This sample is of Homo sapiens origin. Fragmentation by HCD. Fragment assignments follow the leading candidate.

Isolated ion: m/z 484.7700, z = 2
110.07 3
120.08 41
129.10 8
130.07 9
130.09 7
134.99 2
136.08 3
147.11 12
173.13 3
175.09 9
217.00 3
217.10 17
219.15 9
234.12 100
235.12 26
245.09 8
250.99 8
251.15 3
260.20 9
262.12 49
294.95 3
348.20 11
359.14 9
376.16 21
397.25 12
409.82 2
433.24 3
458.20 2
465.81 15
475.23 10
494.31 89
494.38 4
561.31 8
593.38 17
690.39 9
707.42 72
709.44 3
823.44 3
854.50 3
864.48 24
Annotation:
147.11 → y1
260.20 → y2
397.25 → y3
494.31 → y4
593.38 → y5
707.42 → y6
262.12 → b2
376.16 → b3
475.23 → b4
129.10 → y1-H2O
130.09 → y1-NH3
690.39 → y6-NH3
245.09 → b2-NH3
359.14 → b3-NH3
458.20 → b4-NH3
234.12 → a2
235.12 → PH internal
251.15 → HI internal
348.20 → PHI internal
110.07 → imm H
120.08 → imm F
Candidate sequences:
- NFNVPHIK (prob. 99%)
Mods: none
Chemical formula: C45H69N13O11
Monoisotopic mass: 967.5240 Da
Precursor mass error: +1.5 ppm
Bonds covered: 6 of 7
Protein: Sec1 family domain-containing protein 1 (SCFD1, Q8WVM8)
Location: 28-35
Taxon: Homo sapiens
Precursor neutral mass: 967.525 Da